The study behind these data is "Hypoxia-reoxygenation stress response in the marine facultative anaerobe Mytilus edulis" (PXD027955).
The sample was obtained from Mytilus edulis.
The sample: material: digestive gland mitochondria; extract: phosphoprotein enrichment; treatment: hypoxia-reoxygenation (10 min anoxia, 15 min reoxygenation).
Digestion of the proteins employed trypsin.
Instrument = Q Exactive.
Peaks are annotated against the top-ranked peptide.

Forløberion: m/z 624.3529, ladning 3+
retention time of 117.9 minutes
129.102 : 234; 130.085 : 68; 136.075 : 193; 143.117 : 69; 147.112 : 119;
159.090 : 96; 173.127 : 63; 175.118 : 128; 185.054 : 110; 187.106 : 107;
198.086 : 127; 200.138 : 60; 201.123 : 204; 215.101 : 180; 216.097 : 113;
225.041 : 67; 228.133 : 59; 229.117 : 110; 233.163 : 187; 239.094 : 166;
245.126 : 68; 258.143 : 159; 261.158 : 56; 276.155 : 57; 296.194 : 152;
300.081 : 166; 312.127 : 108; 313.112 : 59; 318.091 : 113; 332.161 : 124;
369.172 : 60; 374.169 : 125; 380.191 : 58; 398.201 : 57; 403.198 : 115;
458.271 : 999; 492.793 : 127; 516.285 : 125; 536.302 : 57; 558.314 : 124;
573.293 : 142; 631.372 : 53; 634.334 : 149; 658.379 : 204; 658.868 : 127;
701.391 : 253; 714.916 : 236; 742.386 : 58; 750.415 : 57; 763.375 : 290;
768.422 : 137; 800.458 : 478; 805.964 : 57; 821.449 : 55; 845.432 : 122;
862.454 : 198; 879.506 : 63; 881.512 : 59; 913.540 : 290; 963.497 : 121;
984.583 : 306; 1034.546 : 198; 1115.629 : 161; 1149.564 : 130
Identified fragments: 173.127 (IS-CO internal); 175.118 (y1+); 187.106 (VS internal); 198.086 (b3-H2O+); 200.138 (NI-CO internal); 201.123 (IS internal); 216.097 (b3+); 228.133 (NI internal); 245.126 (y2-NH3+); 312.127 (b4-H2O+); 313.112 (b4-NH3+); 332.161 (SLM internal); 403.198 (SLMA internal); 458.271 (y4+); 492.793 (y9++); 558.314 (y10++); 573.293 (y5+); 658.379 (y12++); 701.391 (y6+); 714.916 (y13++); 800.458 (y7+); 913.540 (y8+); 984.583 (y9+); 1115.629 (y10+)
Top candidate: GGTNIISLMAIVKDPVSR 0.99
Modified residues: none; Precursor mass error: +1.2 ppm; Bond coverage: 11 of 17; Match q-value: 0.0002; Protein match: non-specific serine/threonine protein kinase (MEDL_64038, A0A8S3VCH1); Protein positions: 88-105; Species: Mytilus edulis; Precursor neutral mass: 1870.037 Da; Residues whose order the peaks leave open: G1-T3, N4-I5, S7-L8, P15-S17